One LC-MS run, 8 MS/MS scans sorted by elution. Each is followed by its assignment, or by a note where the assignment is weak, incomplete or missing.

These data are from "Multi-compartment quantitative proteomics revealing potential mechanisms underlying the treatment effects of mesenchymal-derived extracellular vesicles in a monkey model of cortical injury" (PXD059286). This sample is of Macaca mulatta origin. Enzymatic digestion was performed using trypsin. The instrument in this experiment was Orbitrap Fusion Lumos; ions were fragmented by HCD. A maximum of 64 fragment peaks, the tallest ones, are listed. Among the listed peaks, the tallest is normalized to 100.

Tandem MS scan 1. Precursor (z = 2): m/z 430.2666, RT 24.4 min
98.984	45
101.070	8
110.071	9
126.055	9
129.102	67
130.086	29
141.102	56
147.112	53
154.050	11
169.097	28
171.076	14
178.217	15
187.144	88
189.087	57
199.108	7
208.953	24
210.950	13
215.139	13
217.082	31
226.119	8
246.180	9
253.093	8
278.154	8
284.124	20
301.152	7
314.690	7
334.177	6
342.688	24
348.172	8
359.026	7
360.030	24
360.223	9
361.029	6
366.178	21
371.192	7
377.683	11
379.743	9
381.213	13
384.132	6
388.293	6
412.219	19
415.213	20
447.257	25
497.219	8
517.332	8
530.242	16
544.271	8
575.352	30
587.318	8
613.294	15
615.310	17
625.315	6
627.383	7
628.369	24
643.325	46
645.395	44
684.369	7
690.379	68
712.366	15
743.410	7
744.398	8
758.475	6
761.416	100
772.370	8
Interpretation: TLQELKK (probable)
Modifications: none
Fragment assignments:
98.984	45	?
101.070	8	immonium Q
110.071	9	?
126.055	9	?
129.102	67	y(1)-H2O
130.086	29	y(1)-NH3
141.102	56	?
147.112	53	y(1)
154.050	11	?
169.097	28	?
171.076	14	?
178.217	15	?
187.144	88	a(2)
189.087	57	?
199.108	7	?
208.953	24	?
210.950	13	?
215.139	13	b(2)
217.082	31	?
226.119	8	?
246.180	9	?
253.093	8	?
278.154	8	?
284.124	20	?
301.152	7	?
314.690	7	y(5)-NH3++
334.177	6	?
342.688	24	?
348.172	8	?
359.026	7	?
360.030	24	?
360.223	9	?
361.029	6	?
366.178	21	?
371.192	7	int. LQE
377.683	11	?
379.743	9	y(6)++
381.213	13	?
384.132	6	?
388.293	6	y(3)
412.219	19	?
415.213	20	?
447.257	25	?
497.219	8	?
517.332	8	y(4)
530.242	16	?
544.271	8	?
575.352	30	?
587.318	8	?
613.294	15	?
615.310	17	?
625.315	6	?
627.383	7	y(5)-H2O
628.369	24	y(5)-NH3
643.325	46	?
645.395	44	y(5)
684.369	7	?
690.379	68	?
712.366	15	?
743.410	7	?
744.398	8	?
758.475	6	y(6)
761.416	100	?
772.370	8	?
Likely interfering peptide: SELDHMK, charge 2, m/z 430.20; its peaks: b(2) 217.082, y(2) 278.154, y(3) 415.213, y(4) 530.242, y(5) 643.325, y(6) 772.370

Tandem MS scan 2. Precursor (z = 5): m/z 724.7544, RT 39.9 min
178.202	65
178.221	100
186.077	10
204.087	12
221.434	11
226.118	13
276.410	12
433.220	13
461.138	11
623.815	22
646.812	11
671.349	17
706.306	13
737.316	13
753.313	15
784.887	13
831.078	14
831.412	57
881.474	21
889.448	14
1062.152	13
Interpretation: unassigned

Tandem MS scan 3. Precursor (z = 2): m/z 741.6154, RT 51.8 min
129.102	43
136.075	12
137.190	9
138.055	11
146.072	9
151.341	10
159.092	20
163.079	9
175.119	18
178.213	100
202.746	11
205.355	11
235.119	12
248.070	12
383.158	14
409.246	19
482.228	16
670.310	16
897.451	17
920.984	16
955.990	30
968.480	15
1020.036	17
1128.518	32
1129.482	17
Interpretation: no reliable match

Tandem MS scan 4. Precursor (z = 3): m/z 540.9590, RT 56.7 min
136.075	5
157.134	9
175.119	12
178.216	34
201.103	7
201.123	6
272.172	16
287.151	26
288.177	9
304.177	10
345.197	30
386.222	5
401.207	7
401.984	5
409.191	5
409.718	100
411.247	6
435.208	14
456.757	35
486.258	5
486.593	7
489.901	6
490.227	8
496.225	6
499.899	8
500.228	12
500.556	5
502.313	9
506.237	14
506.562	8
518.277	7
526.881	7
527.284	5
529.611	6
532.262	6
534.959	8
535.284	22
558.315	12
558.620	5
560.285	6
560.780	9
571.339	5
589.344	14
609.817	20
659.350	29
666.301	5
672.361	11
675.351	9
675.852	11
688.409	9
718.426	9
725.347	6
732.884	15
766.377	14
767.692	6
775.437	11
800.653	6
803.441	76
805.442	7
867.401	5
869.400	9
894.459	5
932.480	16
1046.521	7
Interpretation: FRVVSVDENFRPR (secure)
Modifications: none
From protein: PZP alpha-2-macroglobulin like (LOC100430319, A0A1D5QF45)
Taxon: Macaca mulatta
Fragment assignments:
136.075	5	?
157.134	9	?
175.119	12	y(1)
178.216	34	?
201.103	7	?
201.123	6	?
272.172	16	y(2)
287.151	26	b(2)-NH3
288.177	9	y(4)++
304.177	10	b(2)
345.197	30	y(5)++
386.222	5	b(3)-NH3
401.207	7	y(6)-NH3++
401.984	5	?
409.191	5	?
409.718	100	y(6)++
411.247	6	y(3)-NH3
435.208	14	?
456.757	35	?
486.258	5	?
486.593	7	?
489.901	6	?
490.227	8	?
496.225	6	?
499.899	8	?
500.228	12	?
500.556	5	?
502.313	9	b(4)
506.237	14	?
506.562	8	?
518.277	7	?
526.881	7	?
527.284	5	?
529.611	6	?
532.262	6	?
534.959	8	p-H2O+++
535.284	22	p-NH3+++
558.315	12	y(4)-NH3
558.620	5	?
560.285	6	y(9)++
560.780	9	?
571.339	5	b(5)-H2O
589.344	14	b(5)
609.817	20	y(10)++
659.350	29	y(11)++
666.301	5	?
672.361	11	y(5)-NH3
675.351	9	b(11)++
675.852	11	b(11)++ 13C
688.409	9	b(6)
718.426	9	?
725.347	6	?
732.884	15	?
766.377	14	?
767.692	6	?
775.437	11	?
800.653	6	?
803.441	76	b(7)
805.442	7	?
867.401	5	?
869.400	9	?
894.459	5	?
932.480	16	b(8)
1046.521	7	b(9)

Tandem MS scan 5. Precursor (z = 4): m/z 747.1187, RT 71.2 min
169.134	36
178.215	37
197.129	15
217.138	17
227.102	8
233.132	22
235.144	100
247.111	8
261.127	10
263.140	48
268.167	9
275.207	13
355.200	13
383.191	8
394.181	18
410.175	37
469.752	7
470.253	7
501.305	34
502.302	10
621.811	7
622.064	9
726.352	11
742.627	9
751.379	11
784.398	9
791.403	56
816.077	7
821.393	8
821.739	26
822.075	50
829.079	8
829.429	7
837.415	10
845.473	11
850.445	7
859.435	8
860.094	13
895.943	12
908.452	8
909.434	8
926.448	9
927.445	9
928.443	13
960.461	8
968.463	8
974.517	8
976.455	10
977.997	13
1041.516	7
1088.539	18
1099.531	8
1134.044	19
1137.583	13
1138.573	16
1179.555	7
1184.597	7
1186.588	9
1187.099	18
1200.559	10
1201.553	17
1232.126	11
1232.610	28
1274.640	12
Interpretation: YVM[Oxidation]LPVADQYNC[Carbamidomethyl]IKHYEGSTVPEKK (probable)
Modifications: oxidation on M3 and carbamidomethylation on C12
Fragment assignments:
169.134	36	?
178.215	37	?
197.129	15	?
217.138	17	?
227.102	8	?
233.132	22	?
235.144	100	a(2)
247.111	8	?
261.127	10	?
263.140	48	b(2)
268.167	9	int. PVA
275.207	13	y(2)
355.200	13	int. PEK
383.191	8	int. PVAD
394.181	18	?
410.175	37	b(3)
469.752	7	?
470.253	7	?
501.305	34	y(4)
502.302	10	?
621.811	7	?
622.064	9	?
726.352	11	?
742.627	9	?
751.379	11	?
784.398	9	?
791.403	56	?
816.077	7	?
821.393	8	?
821.739	26	y(21)+++
822.075	50	y(21)+++ 13C
829.079	8	?
829.429	7	y(14)-H2O++
837.415	10	?
845.473	11	y(8)
850.445	7	?
859.435	8	y(22)+++
860.094	13	?
895.943	12	?
908.452	8	y(23)+++
909.434	8	?
926.448	9	?
927.445	9	?
928.443	13	?
960.461	8	?
968.463	8	y(16)-NH3++
974.517	8	y(9)
976.455	10	?
977.997	13	?
1041.516	7	?
1088.539	18	?
1099.531	8	?
1134.044	19	y(19)++
1137.583	13	y(10)
1138.573	16	?
1179.555	7	?
1184.597	7	?
1186.588	9	?
1187.099	18	?
1200.559	10	?
1201.553	17	?
1232.126	11	?
1232.610	28	?
1274.640	12	y(11)

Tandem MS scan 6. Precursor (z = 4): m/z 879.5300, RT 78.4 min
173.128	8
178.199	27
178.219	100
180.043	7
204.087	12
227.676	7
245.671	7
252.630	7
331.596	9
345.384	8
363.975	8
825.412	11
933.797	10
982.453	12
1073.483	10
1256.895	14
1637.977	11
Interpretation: unknown

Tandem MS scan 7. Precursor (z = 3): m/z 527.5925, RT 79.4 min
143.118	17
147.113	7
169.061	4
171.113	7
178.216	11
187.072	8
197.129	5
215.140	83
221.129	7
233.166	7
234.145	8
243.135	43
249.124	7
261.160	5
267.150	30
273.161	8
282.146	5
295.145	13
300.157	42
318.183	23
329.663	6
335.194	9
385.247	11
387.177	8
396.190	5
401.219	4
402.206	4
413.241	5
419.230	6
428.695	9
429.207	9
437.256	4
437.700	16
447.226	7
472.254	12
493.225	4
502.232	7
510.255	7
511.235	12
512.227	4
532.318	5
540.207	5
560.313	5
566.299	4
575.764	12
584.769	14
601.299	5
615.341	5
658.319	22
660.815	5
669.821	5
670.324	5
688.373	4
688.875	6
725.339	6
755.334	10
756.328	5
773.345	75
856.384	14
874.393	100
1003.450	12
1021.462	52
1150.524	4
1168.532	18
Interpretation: unassigned

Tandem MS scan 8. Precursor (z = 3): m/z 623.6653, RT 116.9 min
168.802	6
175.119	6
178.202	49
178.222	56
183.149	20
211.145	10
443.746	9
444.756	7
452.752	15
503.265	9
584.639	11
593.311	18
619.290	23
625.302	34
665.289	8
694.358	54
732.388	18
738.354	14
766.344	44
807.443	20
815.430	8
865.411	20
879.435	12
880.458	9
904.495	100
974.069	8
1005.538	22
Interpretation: not identified